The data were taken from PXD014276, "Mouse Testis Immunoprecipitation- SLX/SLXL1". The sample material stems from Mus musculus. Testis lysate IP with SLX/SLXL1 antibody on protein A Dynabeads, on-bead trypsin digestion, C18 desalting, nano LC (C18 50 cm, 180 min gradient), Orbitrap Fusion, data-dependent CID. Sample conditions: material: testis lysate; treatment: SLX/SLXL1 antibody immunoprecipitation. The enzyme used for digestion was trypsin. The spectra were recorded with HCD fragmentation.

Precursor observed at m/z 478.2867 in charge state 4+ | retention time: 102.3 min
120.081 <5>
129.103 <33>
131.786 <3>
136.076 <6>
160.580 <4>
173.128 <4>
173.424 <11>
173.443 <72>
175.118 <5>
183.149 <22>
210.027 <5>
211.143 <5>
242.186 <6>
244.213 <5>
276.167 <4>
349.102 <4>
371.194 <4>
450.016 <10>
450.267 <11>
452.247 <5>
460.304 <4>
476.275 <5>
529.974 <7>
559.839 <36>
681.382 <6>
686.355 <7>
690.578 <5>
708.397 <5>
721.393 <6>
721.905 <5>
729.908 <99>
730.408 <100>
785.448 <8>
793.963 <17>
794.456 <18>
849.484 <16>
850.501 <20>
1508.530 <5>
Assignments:
730.408 y12 2+ 13C
729.908 y12 2+
559.839 y9 2+
183.149 a2
850.501 y14 2+
793.963 y13 2+
849.484 y7
450.267 y15 4+ 13C
450.016 y15 4+
785.448 y13-NH3 2+
721.393 y12-NH3 2+
242.186 int. LK
681.382 y11 2+
136.076 immonium Y
175.118 y1
211.143 b2
276.167 y2
First choice: IPLKPQDLRPLSYITR
Confidence in the match: 0.99
Modifications: none; Formula: C88H148N24O23; Backbone bonds with an ion: 9 of 15; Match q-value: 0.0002; Source protein: Cilia- and flagella-associated protein 157 (Cfap157, Q0VFX2); Position in protein: 476-491; Species: Mus musculus; Measured neutral mass: 1909.118 Da